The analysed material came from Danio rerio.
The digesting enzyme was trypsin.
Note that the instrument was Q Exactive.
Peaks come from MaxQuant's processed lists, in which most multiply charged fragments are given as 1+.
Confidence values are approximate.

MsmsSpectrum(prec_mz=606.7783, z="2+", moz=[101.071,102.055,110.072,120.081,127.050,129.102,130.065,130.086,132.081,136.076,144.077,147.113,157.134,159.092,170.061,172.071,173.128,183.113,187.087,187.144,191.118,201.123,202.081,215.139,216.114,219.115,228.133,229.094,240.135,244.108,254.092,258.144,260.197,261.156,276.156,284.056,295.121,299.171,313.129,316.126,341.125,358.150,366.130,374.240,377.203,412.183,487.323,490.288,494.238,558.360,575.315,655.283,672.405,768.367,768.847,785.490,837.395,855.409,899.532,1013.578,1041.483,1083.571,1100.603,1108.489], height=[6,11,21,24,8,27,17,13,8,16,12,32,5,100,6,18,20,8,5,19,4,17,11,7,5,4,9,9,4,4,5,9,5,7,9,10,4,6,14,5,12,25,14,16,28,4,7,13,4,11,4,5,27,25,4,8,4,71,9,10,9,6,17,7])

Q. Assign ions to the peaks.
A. {"imm. E": 102.055, "y1-H2O": 129.102, "y1-NH3": 130.086, "imm. Y": 136.076, "a2": 144.077, "y1": 147.113, "imm. W": 159.092, "b2": 172.071, "int IT-CO": 187.144, "int IT": 215.139, "int GW-CO": 216.114, "int GW": 244.108, "y2-H2O": 258.144, "y2": 276.156, "b3-NH3": 341.125, "b3": 358.150, "int SYD": 366.130, "y3": 377.203, "y4": 490.288, "y7-H2O": 837.395, "y7": 855.409, "y8": 1041.483}

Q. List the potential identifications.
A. NGWSYDITEK - secure, 99%